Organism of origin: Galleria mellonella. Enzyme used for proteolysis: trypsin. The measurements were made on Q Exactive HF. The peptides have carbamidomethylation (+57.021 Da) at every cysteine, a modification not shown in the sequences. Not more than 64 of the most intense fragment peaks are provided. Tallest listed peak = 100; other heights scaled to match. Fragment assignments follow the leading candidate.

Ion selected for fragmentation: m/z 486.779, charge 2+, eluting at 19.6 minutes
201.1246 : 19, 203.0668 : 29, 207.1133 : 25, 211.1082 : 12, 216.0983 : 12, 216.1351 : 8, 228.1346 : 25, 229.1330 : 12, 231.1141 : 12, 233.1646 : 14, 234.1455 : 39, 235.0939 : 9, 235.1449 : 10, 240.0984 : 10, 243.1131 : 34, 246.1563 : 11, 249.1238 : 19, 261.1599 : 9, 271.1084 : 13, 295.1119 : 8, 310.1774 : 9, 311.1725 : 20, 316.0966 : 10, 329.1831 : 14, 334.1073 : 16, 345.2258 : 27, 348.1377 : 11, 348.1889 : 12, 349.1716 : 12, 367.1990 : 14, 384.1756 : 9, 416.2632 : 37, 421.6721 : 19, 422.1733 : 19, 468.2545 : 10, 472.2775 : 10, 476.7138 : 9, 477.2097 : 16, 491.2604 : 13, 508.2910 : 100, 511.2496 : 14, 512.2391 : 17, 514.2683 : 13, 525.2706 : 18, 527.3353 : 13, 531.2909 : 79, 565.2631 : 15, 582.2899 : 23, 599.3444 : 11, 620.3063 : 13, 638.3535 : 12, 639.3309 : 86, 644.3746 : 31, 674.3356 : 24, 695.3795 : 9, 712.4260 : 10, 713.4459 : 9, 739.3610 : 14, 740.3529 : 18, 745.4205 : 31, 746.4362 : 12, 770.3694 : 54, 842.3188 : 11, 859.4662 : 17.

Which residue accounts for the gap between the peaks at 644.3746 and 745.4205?
The gap amounts to 101.0459; the matching residue is threonine (T) at residue mass 101.0477.

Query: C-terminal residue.
R (arginine).

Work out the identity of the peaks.
b2-NH3 at 211.1082 | b2 at 228.1346 | b3-H2O at 311.1725 | b3 at 329.1831 | y4 at 416.2632 | y5-NH3 at 514.2683 | y5 at 531.2909 | y6 at 644.3746 | y7 at 745.4205 | y8 at 859.4662

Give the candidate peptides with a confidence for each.
LNTLN[Deamidated]GALR (98%)

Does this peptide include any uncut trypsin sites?
No site was missed.

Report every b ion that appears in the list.
b2 and b3.